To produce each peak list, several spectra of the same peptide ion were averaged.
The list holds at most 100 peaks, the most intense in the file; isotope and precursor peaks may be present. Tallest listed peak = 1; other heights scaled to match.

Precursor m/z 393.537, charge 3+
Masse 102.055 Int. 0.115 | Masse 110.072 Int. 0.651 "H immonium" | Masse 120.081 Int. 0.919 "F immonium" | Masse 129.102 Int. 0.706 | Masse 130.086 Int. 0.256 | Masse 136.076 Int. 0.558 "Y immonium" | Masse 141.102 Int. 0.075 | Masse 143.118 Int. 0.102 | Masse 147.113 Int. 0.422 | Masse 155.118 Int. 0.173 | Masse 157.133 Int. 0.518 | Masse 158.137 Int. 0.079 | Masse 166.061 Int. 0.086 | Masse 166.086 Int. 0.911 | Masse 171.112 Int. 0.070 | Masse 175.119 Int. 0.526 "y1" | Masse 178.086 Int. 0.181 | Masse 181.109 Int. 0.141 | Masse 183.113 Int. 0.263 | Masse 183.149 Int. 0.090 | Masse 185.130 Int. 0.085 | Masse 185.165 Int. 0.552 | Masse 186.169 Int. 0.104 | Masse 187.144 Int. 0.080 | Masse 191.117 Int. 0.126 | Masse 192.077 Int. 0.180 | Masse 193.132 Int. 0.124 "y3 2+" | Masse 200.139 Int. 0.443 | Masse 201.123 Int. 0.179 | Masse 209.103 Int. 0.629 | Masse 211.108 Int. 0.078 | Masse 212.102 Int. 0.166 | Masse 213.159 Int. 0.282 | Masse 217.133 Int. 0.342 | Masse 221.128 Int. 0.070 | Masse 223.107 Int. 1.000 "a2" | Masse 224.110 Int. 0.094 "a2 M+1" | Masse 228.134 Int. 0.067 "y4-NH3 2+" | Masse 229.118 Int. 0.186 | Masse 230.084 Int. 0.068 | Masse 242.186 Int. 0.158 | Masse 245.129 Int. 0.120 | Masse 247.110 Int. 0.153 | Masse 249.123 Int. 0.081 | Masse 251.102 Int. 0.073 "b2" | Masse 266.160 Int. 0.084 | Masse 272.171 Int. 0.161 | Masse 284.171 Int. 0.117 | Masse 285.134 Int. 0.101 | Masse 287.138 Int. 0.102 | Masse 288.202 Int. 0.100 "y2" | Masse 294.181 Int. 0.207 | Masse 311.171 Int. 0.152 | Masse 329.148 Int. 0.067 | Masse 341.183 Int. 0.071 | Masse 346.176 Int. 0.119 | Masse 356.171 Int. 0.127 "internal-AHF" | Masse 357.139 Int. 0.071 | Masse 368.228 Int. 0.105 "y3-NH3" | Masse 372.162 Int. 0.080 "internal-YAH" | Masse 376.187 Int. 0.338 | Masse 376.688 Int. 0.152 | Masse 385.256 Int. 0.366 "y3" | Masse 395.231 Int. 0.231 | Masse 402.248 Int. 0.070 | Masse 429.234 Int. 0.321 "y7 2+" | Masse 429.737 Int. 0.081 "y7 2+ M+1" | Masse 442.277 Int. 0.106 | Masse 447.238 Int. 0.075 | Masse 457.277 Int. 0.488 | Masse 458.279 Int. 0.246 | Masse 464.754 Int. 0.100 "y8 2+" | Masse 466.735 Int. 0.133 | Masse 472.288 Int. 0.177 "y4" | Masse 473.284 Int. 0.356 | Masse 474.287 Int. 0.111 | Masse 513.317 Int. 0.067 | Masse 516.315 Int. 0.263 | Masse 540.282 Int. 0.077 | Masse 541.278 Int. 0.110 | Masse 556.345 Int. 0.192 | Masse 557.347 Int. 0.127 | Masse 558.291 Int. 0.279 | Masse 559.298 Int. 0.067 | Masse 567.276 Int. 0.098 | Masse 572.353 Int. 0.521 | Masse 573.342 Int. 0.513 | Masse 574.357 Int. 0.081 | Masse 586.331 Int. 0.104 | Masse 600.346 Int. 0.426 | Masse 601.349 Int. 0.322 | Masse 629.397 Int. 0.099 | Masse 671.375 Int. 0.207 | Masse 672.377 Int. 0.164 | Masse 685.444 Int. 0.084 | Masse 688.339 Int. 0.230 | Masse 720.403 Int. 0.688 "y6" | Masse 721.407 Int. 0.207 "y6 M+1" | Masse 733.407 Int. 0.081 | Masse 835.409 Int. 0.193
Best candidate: SYAHFTSPIR
Estimated confidence: secure
Formula: C54H79N15O15 | Calculated monoisotopic mass: 1177.5880 Da | From protein: Ribonuclease R (rnr, P21499) | Organism: Escherichia coli | Residues the ladder does not order: S1-Y2, F5-T6

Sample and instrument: The sample derives from Escherichia coli. Fragmentation mode: HCD.